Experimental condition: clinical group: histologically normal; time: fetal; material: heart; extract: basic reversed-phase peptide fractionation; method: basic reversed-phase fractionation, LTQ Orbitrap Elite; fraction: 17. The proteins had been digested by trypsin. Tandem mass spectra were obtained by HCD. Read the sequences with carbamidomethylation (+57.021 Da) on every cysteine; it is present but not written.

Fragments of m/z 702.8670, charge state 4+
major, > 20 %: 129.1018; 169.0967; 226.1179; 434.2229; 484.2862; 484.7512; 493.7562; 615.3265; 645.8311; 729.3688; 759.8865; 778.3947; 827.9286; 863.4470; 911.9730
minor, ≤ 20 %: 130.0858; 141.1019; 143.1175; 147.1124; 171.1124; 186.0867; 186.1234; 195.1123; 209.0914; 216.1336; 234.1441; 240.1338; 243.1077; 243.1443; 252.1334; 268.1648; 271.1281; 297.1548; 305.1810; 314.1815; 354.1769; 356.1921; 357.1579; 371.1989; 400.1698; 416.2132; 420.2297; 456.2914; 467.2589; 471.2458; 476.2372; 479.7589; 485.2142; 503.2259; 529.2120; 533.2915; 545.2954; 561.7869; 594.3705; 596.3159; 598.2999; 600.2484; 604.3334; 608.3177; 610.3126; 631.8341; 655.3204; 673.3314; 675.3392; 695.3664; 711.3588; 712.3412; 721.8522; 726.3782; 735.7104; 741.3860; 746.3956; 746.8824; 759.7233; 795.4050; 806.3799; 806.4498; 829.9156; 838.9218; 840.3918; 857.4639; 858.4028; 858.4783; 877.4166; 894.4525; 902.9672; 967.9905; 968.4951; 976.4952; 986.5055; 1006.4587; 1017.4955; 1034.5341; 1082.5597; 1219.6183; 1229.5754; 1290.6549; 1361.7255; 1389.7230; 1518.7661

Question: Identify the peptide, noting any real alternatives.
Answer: KGQGIMNKEPAVIGRPDFEHAVEASK
Confidence in the match: almost certain
Alternatives: none

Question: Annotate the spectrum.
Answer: 147.11 y_1, 234.14 y_2, 305.18 y_3, 434.22 y_4, 533.29 y_5, 604.33 y_6, 741.39 y_7, 1017.50 y_9, 1229.58 y_11, 721.85 y_13 2+, 778.39 y_14 2+, 827.93 y_15 2+, 863.45 y_16 2+, 911.97 y_17 2+, 608.32 y_17 3+, 976.50 y_18 2+, 1219.62 y_22 2+, 186.12 b_2, 314.18 b_3, 371.20 b_4, 484.29 b_5, 615.33 b_6, 729.37 b_7, 857.46 b_8, 986.51 b_9, 493.76 b_9 2+, 1034.53 b_19 2+, 735.71 b_20 3+, 129.10 y_1-H2O, 130.09 y_1-NH3, 216.13 y_2-H2O, 416.21 y_4-H2O, 902.97 y_17-H2O 2+, 169.10 b_2-NH3, 297.15 b_3-NH3, 354.18 b_4-NH3, 467.26 b_5-NH3, 598.30 b_6-NH3, 711.36 b_7-H2O, 712.34 b_7-NH3, 420.23 b_8-H2O 2+, 968.50 b_9-H2O, 484.75 b_9-H2O 2+, 456.29 a_5, 143.12 internal-GI-CO, 171.11 internal-GI, 186.09 internal-GQ, 243.11 internal-GQG, 243.14 internal-NK, 268.16 internal-PAV, 356.19 internal-GQGI, 485.21 internal-FEHA, 503.23 internal-MNKE, 594.37 internal-PAVIGR

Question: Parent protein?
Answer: Nebulette (NEBL, O76041), residues 199 to 224.

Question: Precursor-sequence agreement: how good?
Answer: The calculated m/z equals 702.8670; accordingly, the error equals 0.0 ppm.

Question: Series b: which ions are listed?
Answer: b2, b3, b4, b5, b6, b7, b8, b9, b19 and b20.

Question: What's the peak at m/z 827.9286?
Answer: m/z 827.9286 is assigned as y_15 2+, that is, the last 15 residues (VIGRPDFEHAVEASK), charge 2+.